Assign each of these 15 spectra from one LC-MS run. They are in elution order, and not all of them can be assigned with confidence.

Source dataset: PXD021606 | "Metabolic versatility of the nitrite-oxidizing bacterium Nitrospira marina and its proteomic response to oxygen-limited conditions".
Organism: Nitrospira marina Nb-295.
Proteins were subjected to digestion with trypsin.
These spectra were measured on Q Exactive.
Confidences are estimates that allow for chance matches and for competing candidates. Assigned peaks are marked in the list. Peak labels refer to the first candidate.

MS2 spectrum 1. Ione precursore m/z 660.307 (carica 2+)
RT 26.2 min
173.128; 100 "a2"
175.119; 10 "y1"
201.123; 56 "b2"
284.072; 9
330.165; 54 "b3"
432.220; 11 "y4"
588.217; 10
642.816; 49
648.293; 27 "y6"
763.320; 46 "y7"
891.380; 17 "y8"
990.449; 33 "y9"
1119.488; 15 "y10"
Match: TVEVQN(+0.98)TDAEGR 0.99
Mods: deamidation on N6; Observed mass: 1318.599 Da

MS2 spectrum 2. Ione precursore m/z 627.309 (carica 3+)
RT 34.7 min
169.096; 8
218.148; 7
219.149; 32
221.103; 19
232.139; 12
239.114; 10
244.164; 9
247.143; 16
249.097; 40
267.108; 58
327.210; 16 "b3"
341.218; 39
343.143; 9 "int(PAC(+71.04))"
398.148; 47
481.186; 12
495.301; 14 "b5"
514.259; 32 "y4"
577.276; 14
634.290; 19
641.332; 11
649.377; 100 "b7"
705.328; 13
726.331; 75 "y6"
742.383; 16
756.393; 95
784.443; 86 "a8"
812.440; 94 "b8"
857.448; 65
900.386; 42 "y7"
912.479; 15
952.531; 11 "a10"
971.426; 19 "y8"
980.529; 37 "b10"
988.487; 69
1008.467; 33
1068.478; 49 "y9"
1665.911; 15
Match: GIRPAPGYPAC(+71.04)PDHTEK 0.90
Mods: propionamide on C11; Observed mass: 1878.905 Da

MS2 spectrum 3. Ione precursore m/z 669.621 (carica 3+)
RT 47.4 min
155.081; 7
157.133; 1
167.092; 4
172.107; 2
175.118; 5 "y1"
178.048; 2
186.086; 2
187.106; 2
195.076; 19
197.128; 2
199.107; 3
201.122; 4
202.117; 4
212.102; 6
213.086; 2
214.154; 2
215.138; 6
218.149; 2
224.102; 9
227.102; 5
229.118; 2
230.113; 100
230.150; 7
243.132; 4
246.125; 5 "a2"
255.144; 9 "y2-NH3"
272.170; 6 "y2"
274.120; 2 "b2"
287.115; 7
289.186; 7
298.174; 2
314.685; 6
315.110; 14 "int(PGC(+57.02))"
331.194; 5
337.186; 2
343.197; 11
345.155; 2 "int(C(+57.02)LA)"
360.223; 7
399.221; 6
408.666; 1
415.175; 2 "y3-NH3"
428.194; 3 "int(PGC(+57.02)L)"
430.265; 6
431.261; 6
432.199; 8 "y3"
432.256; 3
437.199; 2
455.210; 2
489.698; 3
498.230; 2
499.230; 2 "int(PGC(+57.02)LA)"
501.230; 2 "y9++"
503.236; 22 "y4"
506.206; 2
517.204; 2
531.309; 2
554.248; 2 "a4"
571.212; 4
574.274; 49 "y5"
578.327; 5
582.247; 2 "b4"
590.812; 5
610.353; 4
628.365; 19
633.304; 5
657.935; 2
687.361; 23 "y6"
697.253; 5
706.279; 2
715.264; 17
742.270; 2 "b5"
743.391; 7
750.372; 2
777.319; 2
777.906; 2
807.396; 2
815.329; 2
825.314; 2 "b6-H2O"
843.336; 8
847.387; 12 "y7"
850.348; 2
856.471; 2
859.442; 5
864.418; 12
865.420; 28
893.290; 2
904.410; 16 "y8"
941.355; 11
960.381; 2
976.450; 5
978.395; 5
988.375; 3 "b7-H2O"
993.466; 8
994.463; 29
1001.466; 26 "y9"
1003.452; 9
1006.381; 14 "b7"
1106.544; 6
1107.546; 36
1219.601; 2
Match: IC(+57.02)NH(+57.02)C(+57.02)TYPGC(+57.02)LAAC(+57.02)PR 0.75
Observed mass: 2005.841 Da

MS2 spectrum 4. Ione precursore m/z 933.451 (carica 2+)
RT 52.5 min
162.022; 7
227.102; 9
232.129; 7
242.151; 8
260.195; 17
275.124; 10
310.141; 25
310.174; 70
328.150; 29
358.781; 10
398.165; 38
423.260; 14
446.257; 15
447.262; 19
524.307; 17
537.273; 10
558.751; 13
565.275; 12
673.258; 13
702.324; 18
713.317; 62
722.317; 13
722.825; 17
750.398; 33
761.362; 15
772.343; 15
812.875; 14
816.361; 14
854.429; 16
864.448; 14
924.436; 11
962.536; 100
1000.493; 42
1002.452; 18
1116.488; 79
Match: no confident match
Observed mass: 1864.887 Da

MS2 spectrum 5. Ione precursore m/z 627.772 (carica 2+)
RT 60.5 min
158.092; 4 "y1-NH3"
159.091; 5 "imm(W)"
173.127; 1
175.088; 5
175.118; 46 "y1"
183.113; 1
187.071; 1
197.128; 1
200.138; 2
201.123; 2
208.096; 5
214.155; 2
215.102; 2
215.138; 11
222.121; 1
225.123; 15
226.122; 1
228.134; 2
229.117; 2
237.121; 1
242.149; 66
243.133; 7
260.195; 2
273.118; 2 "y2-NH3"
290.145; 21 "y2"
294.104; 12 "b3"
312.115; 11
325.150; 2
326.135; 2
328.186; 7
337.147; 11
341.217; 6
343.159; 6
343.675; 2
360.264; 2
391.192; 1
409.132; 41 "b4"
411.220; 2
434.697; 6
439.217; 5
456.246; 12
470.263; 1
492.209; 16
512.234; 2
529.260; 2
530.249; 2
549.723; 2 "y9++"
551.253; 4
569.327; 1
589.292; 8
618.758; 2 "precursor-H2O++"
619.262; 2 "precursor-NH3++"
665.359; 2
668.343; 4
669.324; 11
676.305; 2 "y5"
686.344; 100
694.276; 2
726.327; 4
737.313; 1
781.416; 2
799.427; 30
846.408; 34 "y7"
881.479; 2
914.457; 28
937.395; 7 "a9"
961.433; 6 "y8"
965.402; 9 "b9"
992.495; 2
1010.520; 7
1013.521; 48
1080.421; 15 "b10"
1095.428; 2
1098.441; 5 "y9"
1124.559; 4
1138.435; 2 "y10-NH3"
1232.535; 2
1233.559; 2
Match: VGDDGLWAEDR with a sodium ion in place of a proton (+21.982 Da) (unlocalised) 0.90
Source protein: Nitrite oxidoreductase beta subunit (nxrB, U6BPQ4); Observed mass: 1253.529 Da

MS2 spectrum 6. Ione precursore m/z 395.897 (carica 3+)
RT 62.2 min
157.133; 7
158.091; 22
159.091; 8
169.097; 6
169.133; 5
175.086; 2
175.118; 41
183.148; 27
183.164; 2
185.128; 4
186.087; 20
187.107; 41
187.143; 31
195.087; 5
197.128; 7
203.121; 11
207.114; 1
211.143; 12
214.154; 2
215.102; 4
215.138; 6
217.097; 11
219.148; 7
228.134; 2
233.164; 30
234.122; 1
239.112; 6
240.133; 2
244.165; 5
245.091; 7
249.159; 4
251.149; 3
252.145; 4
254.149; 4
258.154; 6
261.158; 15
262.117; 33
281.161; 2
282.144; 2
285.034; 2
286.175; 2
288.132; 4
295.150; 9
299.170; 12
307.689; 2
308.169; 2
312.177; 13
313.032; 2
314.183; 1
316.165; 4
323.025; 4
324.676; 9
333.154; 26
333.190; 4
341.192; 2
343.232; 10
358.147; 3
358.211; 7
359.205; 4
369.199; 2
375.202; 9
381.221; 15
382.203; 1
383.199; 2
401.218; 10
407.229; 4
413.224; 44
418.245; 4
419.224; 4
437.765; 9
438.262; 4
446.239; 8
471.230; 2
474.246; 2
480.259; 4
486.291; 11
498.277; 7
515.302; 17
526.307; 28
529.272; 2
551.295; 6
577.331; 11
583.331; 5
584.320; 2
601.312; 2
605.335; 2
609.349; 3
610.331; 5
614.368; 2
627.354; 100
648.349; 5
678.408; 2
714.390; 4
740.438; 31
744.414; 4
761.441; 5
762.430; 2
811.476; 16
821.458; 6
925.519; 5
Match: no peptide assigned
Observed mass: 1184.669 Da

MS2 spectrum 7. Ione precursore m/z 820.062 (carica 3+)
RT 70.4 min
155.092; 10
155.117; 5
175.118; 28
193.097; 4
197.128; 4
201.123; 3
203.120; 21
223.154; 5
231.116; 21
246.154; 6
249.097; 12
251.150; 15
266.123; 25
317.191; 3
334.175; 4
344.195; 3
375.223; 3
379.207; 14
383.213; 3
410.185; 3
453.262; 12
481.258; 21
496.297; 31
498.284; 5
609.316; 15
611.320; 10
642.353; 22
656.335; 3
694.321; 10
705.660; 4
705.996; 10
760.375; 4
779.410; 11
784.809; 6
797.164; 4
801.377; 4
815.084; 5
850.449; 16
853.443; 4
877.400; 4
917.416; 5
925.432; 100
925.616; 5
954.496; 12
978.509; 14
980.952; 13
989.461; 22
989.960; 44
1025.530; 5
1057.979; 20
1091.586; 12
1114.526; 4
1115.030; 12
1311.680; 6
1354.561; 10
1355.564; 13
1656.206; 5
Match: unknown
Observed mass: 2457.164 Da

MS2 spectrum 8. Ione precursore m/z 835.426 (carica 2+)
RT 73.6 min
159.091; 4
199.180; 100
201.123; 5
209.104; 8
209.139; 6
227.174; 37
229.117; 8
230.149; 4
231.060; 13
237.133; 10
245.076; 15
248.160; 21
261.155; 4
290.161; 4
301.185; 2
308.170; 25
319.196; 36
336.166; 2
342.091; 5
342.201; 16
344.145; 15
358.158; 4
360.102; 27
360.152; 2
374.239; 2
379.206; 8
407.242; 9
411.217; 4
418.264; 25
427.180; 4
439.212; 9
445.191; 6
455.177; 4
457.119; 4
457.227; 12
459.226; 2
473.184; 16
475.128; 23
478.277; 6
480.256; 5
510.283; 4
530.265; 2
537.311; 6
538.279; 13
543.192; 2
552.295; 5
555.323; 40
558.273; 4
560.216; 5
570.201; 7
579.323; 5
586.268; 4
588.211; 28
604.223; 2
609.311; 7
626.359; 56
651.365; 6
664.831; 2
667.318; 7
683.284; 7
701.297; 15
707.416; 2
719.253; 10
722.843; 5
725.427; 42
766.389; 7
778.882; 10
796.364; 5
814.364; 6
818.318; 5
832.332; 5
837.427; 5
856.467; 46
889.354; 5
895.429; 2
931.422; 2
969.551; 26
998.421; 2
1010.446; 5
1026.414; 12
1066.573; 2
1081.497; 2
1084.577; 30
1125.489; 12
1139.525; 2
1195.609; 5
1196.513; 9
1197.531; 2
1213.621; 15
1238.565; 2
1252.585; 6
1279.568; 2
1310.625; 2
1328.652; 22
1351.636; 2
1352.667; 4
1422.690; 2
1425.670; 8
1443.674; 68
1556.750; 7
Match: unknown
Observed mass: 1668.837 Da

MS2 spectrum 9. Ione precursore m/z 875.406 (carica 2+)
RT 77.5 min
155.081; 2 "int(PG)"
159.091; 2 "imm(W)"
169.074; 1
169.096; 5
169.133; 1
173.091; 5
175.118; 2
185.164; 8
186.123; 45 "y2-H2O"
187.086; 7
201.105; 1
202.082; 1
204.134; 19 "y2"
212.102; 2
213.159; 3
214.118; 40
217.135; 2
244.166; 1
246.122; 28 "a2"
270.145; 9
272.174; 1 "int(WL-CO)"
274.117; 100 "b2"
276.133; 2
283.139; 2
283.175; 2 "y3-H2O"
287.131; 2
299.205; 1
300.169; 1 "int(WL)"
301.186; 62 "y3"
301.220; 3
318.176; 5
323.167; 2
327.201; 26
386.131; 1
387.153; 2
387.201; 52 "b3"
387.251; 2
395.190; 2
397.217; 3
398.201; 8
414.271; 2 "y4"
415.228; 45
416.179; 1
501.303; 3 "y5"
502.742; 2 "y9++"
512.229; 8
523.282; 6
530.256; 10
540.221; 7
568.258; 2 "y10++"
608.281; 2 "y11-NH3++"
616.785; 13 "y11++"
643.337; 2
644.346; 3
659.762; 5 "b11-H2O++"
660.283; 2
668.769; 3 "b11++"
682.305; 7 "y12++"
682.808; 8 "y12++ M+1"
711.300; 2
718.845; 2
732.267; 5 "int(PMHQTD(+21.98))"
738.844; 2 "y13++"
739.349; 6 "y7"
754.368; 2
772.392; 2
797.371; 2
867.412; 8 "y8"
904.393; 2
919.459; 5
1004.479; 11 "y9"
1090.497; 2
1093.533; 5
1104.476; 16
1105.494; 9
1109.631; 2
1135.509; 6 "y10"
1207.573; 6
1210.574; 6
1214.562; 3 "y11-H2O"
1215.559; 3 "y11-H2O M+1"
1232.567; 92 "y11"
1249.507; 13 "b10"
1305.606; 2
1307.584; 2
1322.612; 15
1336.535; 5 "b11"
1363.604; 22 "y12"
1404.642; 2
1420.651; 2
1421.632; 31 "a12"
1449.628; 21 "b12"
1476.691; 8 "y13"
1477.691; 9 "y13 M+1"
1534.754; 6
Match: SWLMPMHQTDSLPGK + a sodium ion in place of a proton (+21.982 Da) (site open) 0.90
Observed mass: 1748.797 Da

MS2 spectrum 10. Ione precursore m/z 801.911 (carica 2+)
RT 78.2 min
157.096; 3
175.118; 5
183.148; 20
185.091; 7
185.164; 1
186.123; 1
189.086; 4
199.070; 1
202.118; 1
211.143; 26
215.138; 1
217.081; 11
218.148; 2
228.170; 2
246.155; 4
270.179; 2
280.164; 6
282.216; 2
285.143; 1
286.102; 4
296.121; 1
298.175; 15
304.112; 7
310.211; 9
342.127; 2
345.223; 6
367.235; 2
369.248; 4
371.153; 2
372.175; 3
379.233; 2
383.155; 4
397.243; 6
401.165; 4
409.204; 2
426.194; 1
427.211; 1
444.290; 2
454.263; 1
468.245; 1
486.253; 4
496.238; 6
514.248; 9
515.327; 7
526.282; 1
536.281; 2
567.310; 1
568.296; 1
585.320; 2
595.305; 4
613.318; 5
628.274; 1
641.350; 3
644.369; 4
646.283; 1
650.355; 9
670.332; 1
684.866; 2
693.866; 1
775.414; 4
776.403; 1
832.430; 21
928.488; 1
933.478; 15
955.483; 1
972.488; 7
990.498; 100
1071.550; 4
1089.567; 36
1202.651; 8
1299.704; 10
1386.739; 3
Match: no peptide assigned
Observed mass: 1601.807 Da

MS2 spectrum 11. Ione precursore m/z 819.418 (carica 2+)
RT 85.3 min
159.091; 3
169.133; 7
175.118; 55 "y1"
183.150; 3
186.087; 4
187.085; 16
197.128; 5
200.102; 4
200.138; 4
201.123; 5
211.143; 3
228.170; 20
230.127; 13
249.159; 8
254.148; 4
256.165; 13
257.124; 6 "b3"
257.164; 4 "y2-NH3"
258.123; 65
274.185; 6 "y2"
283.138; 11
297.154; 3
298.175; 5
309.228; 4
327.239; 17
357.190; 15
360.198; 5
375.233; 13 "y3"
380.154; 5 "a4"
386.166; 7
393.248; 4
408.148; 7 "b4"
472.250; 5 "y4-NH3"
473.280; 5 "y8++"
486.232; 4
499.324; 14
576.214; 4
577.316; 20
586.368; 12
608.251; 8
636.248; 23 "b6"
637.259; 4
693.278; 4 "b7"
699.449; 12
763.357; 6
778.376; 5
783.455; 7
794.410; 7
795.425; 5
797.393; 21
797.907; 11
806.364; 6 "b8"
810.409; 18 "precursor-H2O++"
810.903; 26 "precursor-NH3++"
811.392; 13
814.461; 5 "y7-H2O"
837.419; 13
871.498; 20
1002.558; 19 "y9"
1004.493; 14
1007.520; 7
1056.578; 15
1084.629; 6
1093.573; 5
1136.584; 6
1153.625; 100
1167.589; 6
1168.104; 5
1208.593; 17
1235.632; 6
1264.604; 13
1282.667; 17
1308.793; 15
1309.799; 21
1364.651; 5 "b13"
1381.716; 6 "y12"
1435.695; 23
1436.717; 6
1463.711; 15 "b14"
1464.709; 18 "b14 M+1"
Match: AGQEVEGIPVFNTVR + a sodium ion in place of a proton (+21.982 Da) (site open) 0.90
Source protein: Succinate--CoA ligase [ADP-forming] subunit alpha (sucD, A0ABM8QH28); Observed mass: 1636.821 Da

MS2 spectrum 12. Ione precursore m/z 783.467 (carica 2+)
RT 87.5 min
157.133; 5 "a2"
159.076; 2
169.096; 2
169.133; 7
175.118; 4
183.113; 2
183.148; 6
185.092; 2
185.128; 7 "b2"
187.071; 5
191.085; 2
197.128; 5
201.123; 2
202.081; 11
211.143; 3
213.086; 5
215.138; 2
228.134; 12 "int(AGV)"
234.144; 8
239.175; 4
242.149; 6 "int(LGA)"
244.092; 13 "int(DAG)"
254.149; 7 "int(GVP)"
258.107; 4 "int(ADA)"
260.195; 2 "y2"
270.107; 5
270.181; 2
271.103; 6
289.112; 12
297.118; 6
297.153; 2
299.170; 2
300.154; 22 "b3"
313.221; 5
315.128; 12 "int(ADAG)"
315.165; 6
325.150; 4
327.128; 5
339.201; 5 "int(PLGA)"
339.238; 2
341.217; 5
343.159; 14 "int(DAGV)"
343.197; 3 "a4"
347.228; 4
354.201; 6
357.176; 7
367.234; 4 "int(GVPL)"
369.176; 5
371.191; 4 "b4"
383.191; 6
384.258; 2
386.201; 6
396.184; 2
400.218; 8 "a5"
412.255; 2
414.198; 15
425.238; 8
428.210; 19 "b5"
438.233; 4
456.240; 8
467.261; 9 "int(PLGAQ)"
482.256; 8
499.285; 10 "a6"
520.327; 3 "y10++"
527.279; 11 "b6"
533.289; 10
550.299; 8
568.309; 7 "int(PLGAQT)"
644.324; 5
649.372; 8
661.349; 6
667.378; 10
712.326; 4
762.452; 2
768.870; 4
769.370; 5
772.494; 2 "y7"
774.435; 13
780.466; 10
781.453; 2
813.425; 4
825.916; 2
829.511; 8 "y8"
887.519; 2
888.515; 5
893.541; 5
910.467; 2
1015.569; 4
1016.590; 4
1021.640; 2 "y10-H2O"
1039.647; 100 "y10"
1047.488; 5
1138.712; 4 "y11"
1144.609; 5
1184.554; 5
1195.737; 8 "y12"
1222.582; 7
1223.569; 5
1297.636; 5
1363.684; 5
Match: LADAGVPLGAQTVLLK 0.99
Mods: none; Observed mass: 1564.919 Da

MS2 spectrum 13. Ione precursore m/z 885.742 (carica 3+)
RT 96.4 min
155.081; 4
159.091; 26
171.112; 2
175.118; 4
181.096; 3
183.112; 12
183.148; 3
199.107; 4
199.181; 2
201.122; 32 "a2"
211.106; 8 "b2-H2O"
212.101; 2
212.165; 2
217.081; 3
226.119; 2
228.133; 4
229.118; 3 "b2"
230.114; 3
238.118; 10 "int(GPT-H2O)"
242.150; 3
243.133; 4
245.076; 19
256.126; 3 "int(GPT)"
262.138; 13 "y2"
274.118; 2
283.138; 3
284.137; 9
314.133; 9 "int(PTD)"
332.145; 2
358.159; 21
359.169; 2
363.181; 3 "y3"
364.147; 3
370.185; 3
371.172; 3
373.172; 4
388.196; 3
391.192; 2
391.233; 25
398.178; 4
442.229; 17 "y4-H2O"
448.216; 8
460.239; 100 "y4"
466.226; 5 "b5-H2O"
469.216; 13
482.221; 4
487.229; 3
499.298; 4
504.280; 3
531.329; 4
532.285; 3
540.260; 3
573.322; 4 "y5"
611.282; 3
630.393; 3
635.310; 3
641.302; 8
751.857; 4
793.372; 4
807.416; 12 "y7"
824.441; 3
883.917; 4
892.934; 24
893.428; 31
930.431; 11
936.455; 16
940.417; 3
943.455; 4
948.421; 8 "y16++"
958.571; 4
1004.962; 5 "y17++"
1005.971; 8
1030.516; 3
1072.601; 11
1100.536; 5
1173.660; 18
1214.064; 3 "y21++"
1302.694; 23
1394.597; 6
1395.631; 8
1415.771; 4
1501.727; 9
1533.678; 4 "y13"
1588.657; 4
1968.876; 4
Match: DIGPTYIQAYTSC(+57.02)NIEYAIPTDK with a sodium ion in place of a proton (+21.982 Da) (unlocalised) 0.40
Observed mass: 2654.204 Da

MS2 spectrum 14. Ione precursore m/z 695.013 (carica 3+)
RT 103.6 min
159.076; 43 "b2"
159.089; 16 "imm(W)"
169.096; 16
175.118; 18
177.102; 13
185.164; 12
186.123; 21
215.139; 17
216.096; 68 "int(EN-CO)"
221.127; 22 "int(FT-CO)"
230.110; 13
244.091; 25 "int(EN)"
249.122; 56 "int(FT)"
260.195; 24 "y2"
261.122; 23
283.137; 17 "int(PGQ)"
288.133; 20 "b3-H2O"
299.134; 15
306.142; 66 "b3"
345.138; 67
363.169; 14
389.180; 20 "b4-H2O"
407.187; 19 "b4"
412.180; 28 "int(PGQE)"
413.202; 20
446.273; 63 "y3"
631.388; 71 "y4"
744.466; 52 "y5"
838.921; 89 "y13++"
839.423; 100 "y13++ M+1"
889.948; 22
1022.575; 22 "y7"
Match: TGFTPGQENEFMIK(+57.02)WLK 0.90
Mods: carbamidomethylation on K14; Observed mass: 2082.017 Da

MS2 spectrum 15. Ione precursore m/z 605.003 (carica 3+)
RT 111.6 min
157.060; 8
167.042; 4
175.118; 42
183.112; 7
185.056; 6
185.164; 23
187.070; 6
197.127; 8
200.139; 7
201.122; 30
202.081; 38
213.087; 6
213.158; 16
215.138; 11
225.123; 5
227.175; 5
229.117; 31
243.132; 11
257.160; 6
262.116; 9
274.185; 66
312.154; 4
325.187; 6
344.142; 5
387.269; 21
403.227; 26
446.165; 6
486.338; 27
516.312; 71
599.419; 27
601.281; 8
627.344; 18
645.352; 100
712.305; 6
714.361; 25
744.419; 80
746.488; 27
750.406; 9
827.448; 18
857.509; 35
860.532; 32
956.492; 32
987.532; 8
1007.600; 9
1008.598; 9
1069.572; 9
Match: none found
Observed mass: 1811.987 Da